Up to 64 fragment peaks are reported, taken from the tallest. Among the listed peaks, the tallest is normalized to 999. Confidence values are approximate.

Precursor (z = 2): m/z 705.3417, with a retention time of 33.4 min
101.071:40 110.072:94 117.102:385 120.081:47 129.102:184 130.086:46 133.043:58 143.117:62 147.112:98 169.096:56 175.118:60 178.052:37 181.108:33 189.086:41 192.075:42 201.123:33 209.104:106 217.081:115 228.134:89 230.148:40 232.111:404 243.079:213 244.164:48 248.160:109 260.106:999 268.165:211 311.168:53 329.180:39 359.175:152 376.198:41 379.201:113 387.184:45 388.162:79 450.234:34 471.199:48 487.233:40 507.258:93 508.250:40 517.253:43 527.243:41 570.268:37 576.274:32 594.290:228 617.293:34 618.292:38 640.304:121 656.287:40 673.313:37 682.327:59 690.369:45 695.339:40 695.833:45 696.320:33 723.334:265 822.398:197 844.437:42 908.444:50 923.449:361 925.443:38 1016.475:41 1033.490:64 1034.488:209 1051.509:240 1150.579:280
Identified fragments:
| m/z | ion |
|---|---|
| 260.106 | b2 |
| 232.111 | a2 |
| 1150.579 | y12 |
| 1051.509 | y11 |
| 243.079 | b2-17 |
| 1034.488 | y11-17 |
| 822.398 | y8 |
| 129.102 | y1-18 |
| 359.175 | b3 |
| 147.112 | y1 |
| 228.134 | int(QV) |
| 1033.490 | y11-18 |
| 169.096 | int(AP) |
| 130.086 | y1-17 |
| 101.071 | imm(Q) |
| 329.180 | int(VASA) |
| 570.268 | b6-18 |
Best candidate: MQVASATTAAPM[Oxidation]SK
Reliability: fairly high
Modified residues: oxidation on M12
Formula: C57H100N16O21S2
Theoretical neutral mass: 1408.6690 Da
Explained intensity: 47%
Source protein: Relaxin-3 receptor 1 (Rxfp3, A6KJS0)
Protein positions: 8-21
Organism: Rattus norvegicus
Observed mass: 1408.669 Da

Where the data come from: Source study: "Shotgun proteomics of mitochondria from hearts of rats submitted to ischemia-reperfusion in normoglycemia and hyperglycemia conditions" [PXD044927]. The sample material stems from Rattus norvegicus. Study of how hyperglycemia affects heart sensitivity to ischemia-reperfusion. Isolated rat hearts were perfused ex vivo with normoglycemic or hyperglycemic Krebs-Henseleit buffer and submitted to ischemia-reperfusion, and cardiac mitochondria were analysed by label-free shotgun proteomics. The sample: material: cardiac mitochondria; treatment: ex vivo ischemia-reperfusion; medium: hyperglycemic Krebs-Henseleit buffer. The digesting enzyme was trypsin. Mass spectrometer: Q Exactive HF.